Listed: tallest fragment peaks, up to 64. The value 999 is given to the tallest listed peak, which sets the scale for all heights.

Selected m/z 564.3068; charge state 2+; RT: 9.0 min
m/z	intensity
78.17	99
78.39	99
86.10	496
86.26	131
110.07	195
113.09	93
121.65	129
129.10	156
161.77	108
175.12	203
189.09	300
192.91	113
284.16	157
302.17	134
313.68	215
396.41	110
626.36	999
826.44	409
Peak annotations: 626.36 is y5, 86.10 is Imm-L/I, 826.44 is y7, 189.09 is b2, 313.68 is y5++, 175.12 is y1, 284.16 is b3-H2O, 302.17 is b3
Rank 1: TSIAEPPKER
Confidence in the match: 0.90
Molecular formula: C48H82N14O17 | Theoretical neutral mass: 1126.5982 Da | Error: +0.7 ppm | Share of listed intensity explained: 70% | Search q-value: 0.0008 | Protein: RRM domain-containing protein (ASPBRDRAFT_59357, A0A1L9U5H6) | Position in protein: 151-160 | Order taken from the database: T1-S2, A4-E5, P6-E9

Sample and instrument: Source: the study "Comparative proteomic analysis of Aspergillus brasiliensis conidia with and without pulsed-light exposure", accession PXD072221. Sample organism: Aspergillus brasiliensis CBS 101740. Conditions of this sample: strain: CBS 101740; material: conidia; treatment: untreated control; dose: 0 J/cm2. Cleaved with trypsin. What were the spectra measured on? Q Exactive HF.